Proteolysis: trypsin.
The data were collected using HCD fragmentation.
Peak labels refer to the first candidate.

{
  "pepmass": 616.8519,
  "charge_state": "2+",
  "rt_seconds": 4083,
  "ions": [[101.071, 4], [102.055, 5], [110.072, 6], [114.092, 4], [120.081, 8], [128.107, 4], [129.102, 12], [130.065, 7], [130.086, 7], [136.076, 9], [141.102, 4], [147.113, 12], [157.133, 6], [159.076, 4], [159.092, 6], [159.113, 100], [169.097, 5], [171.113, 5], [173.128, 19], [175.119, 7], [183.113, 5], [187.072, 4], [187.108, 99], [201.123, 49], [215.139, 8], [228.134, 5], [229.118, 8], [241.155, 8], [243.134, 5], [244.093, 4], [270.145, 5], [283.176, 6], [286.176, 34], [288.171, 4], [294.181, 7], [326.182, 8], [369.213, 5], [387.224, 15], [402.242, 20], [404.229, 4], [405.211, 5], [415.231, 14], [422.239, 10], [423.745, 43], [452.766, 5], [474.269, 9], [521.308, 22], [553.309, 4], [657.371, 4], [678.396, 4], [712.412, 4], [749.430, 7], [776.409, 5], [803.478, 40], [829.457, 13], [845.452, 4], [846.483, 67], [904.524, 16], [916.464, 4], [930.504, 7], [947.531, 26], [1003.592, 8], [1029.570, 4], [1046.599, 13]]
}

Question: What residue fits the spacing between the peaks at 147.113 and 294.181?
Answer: Subtraction gives 147.068, which matches the residue mass of phenylalanine (F) (147.068).

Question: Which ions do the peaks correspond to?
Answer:
- 147.113: y1
- 294.181: y2
- 422.239: y3
- 521.308: y4
- 678.396: y5
- 749.430: y6
- 846.483: y7
- 423.745: y7 2+
- 947.531: y8
- 474.269: y8 2+
- 1046.599: y9
- 187.108: b2
- 286.176: b3
- 387.224: b4
- 129.102: y1-H2O
- 130.086: y1-NH3
- 404.229: y3-H2O
- 405.211: y3-NH3
- 829.457: y7-NH3
- 415.231: y7-NH3 2+
- 930.504: y8-NH3
- 1029.570: y9-NH3
- 169.097: b2-H2O
- 369.213: b4-H2O
- 159.113: a2
- 173.128: VT-CO internal
- 183.113: VT-H2O internal
- 201.123: VT internal
- 228.134: VQ internal
- 270.145: TPA internal
- 326.182: PAR[+0.9840] internal
- 553.309: PAR[+0.9840]VQ internal
- 101.071: Imm-Q
- 120.081: Imm-F

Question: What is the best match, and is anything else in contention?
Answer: SVVTPAR[+0.9840]VQFK (98%)

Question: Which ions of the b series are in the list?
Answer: b2, b3 and b4.

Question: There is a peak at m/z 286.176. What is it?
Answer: What appears at m/z 286.176 is b3, namely the first 3 residues (SVV), charge 1+.

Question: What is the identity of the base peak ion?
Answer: m/z 159.113, ion a2, the first 2 residues (SV), charge 1+, minus CO.

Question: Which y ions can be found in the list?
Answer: y1, y2, y3, y4, y5, y6, y7, y8 and y9.